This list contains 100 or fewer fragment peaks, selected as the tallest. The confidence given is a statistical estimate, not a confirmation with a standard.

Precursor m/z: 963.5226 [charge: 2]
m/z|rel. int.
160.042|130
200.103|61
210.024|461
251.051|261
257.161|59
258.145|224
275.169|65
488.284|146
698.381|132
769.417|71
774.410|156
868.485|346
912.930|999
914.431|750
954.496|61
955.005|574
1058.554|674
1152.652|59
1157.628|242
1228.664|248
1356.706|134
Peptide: KLEQAQAVANVNTANVQK
Confidence: 90%
Modified residues: none
Mass error: -1.2 ppm
Intensity explained: 55%
Organism: Pseudomonas putida
Order not shown by the fragments: K1-A5, A9-V11, N12-A14, N15-V16, Q17-K18
Peak labels: y2 (275.169); y4 (488.284); y7 (774.410); y10 (1058.554); y11 (1157.628); y12 (1228.664); y13 (1356.706); b6 (698.381); b7 (769.417); b8 (868.485); b11 (1152.652); y2-H2O (257.161); y2-NH3 (258.145); prec-NH3++ (955.005); int. QA (200.103)

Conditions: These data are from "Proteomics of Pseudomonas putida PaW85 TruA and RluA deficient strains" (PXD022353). Sample organism: Pseudomonas putida KT2440. Recorded for this sample: strain: PaW85 (KT2440 isogenic); material: whole cells; genotype: rluA deletion; medium: M9 glucose + casamino acids; time: mid-log phase. Digest: trypsin. Instrument | LTQ Orbitrap XL.